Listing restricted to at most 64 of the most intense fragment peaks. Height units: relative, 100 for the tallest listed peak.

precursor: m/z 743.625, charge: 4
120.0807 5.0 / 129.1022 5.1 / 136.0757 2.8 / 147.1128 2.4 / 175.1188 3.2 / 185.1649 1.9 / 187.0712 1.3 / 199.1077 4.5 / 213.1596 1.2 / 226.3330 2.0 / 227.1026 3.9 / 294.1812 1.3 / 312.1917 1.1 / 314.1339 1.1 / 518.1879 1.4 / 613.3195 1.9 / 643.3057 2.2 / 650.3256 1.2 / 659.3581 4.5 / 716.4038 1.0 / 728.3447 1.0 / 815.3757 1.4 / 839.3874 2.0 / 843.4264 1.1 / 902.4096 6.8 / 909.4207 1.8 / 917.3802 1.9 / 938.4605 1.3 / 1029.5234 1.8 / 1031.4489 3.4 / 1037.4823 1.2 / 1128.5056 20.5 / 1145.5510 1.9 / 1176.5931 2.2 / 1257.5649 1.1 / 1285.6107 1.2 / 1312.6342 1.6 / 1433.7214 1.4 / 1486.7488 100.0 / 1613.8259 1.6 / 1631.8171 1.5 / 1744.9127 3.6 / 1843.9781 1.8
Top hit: AAGPTSKTESVFKEPTLVPESSDTTTYK
How sure: 0.90
Could also be: none
Mods: none
Theoretical neutral mass: 2970.4710 Da
Backbone bonds with an ion: 13 of 27
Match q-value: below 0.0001
Assignments:
y1	147.1128
y6	728.3447
y7	815.3757
y8	902.4096
y9	1031.4489
y10	1128.5056
b7	613.3195
b9	843.4264
b11	1029.5234
b12	1176.5931
b14	1433.7214
b16	1631.8171
b17	1744.9127
b18	1843.9781
y1-18	129.1022
b16-18	1613.8259
int. PTL-18	294.1812
int. PTL	312.1917
int. PES	314.1339
imm F	120.0807
imm Y	136.0757
Likely interfering peptide: ADETKDEQFEQC[+57.0215]VQNFNK (3+), giving b2 187.0712, y5 650.3256, y7 909.4207, b8 917.3802, y8 1037.4823

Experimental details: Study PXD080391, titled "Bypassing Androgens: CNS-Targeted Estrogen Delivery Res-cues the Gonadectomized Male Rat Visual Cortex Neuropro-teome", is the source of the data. Source species: Rattus norvegicus. Digest: trypsin. Spectra from Orbitrap Exploris 480.